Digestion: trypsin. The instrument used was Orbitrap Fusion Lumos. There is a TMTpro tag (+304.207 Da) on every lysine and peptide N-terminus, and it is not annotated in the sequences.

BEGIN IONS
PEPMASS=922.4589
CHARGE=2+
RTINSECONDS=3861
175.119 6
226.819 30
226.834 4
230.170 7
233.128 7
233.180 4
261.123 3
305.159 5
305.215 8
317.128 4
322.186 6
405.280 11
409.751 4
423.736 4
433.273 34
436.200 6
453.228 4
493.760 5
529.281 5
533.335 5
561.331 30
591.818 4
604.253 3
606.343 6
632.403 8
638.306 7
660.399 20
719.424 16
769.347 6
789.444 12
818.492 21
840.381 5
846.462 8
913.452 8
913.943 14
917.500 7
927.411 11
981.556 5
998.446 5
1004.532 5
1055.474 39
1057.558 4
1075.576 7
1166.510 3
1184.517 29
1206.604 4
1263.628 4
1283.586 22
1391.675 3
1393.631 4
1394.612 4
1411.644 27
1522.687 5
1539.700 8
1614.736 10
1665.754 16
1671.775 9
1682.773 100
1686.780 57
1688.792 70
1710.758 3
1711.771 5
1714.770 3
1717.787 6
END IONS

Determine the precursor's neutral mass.
The m/z less the proton mass (1.00728), all multiplied by 2, is 1842.903 Da.

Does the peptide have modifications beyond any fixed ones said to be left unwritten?
No, none.

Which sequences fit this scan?
QQVEGASAMGQMFR (high)

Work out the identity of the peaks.
y1	175.119
y2-NH3	305.159
tag ion	305.215
internal MGQ	317.128
y2	322.186
a1	405.280
b1	433.273
y3-NH3	436.200
y3	453.228
a2	533.335
b2	561.331
a3	632.403
y5	638.306
b3	660.399
y6	769.347
b4	789.444
y7	840.381
b5	846.462
p-H2O++	913.452
p-NH3++	913.943
b6	917.500
y8	927.411
y9	998.446
b7	1004.532
y10	1055.474
b8-H2O	1057.558
b8	1075.576
y11-H2O	1166.510
y11	1184.517
b9	1206.604
b10	1263.628
y12	1283.586
y13-H2O	1393.631
y13-NH3	1394.612
y13	1411.644

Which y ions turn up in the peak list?
y1, y2, y3, y5, y6, y7, y8, y9, y10, y11, y12 and y13.

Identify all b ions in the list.
b1, b2, b3, b4, b5, b6, b7, b8, b9 and b10.

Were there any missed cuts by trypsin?
There are none.

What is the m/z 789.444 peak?
For m/z 789.444, the assignment is b4: the first 4 residues (QQVE), charge 1+.